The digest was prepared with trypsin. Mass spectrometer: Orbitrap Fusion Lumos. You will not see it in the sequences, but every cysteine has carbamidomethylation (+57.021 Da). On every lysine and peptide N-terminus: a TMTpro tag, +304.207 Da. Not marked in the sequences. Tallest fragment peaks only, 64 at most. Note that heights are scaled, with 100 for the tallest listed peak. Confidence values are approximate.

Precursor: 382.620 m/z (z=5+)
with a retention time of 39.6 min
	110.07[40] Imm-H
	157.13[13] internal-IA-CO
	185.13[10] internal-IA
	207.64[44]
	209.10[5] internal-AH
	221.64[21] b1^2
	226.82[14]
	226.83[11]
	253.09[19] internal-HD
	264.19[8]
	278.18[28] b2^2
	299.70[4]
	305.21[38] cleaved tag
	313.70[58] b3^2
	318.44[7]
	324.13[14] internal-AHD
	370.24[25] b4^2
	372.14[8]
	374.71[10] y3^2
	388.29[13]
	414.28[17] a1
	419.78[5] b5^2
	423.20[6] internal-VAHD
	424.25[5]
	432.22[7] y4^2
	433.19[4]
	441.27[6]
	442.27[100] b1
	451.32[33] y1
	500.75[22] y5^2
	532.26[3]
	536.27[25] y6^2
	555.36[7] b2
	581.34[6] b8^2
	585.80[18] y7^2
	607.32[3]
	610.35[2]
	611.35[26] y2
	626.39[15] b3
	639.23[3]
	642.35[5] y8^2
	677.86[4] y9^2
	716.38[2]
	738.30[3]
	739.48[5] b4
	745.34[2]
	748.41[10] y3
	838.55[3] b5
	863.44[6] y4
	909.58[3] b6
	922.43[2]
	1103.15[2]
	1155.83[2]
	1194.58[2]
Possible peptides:
#1 HIALVAHDHCK (prob. 99%)
Modifications: only the fixed ones; Elemental formula: C72[13C]14H139N21[15N]4O21S; Theoretical neutral mass: 1908.0649 Da; Explained intensity: 80%; Bond coverage: 10 of 10; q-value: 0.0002; Neutral mass: 1908.064 Da; Residues whose order the peaks leave open: none